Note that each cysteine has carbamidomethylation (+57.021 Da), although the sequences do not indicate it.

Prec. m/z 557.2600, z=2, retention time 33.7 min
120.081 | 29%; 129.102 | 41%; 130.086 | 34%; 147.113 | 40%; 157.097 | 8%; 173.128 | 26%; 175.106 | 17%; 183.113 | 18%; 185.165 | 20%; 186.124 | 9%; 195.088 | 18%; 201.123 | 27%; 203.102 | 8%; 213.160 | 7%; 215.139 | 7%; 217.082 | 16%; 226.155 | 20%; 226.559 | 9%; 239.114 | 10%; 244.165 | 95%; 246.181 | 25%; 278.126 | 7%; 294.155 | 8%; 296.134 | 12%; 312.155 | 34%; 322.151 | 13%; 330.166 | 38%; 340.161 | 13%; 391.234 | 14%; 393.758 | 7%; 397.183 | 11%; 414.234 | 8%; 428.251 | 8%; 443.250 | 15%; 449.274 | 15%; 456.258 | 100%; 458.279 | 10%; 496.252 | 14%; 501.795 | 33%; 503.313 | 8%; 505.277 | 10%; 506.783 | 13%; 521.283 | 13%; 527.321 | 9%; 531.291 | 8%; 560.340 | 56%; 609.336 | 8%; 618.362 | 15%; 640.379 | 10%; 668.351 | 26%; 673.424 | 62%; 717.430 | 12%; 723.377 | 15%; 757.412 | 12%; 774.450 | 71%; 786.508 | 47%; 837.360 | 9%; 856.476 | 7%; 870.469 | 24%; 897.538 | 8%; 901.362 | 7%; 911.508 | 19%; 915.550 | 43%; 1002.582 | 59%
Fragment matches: 147.113: y1; 901.362: y7; 213.160: b2; 129.102: y1-H2O; 130.086: y1-NH3; 837.360: y7-CH4SO; 185.165: a2; 120.081: imm. F
Best hit: IVEFSDM(+15.99)EK (prob. 0.90)
Mass error: -0.5 ppm | Bonds covered: 2 of 8 | Protein match: Oligopeptide/dipeptide ABC transporter, ATP-binding protein (Ferpe_0406, H9UAK3) | Residues: 237-245 | Precursor neutral mass: 1112.505 Da | Order not shown by the fragments: I1-V2, E3-E8

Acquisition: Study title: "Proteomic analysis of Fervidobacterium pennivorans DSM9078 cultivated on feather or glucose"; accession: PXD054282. The sample was taken from Fervidobacterium pennivorans DSM 9078. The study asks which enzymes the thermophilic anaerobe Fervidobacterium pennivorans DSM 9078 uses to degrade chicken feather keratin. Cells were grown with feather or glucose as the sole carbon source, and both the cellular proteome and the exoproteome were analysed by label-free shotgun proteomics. Peptides were produced with trypsin as the protease. Analysis was carried out on Orbitrap Exploris 480.